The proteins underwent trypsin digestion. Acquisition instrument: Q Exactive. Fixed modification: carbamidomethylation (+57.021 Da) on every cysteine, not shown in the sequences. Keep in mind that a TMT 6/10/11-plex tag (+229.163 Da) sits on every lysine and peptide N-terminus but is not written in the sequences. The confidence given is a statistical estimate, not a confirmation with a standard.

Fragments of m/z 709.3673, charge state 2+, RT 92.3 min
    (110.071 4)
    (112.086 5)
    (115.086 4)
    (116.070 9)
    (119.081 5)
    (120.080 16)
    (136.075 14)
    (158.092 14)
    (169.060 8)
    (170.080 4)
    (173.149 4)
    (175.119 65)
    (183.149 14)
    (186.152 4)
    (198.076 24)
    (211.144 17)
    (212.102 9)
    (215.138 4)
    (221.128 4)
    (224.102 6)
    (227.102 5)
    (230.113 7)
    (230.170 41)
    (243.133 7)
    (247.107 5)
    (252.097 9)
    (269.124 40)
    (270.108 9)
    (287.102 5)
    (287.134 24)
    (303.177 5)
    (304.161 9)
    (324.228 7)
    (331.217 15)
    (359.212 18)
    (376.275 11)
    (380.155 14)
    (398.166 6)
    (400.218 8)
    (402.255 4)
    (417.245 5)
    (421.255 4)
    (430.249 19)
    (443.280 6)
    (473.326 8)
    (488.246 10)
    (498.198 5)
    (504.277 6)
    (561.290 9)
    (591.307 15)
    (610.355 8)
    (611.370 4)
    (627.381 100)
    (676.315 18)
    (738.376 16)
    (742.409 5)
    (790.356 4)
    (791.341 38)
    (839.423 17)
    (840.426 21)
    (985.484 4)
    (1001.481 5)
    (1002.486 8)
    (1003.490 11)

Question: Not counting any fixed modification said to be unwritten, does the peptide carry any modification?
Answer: Yes. Modification entry: deamidation on N4.

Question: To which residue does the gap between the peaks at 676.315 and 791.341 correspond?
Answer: Gap 115.026: aspartate (D), residue mass 115.027.

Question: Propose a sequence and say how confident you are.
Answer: EAMN(+0.98)DPLLER
Reliability: probable, 90%
Alternative assignments: none in contention

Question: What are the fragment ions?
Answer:
112.09	imm(R-NH3)
158.09	y1-NH3
175.12	y1
183.15	int(PL-CO)
211.14	int(PL)
215.14	int(LE-CO)
230.17	cleaved tag
243.13	int(LE)
287.13	y2-NH3
304.16	y2
324.23	int(PLL)
331.22	a1
359.21	b1
400.22	y3-NH3
402.26	a2
417.25	y3
430.25	b2
561.29	b3
610.36	y5-NH3
627.38	y5
676.32	b4
742.41	y6
791.34	b5
839.42	y7-H2O
1001.48	b7

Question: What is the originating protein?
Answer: ATP-dependent RNA helicase DHX15 (DHX15, O43143), residues 244 to 253.

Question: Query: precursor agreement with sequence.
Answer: Error in ppm: +5.6 (calculated m/z 709.3634).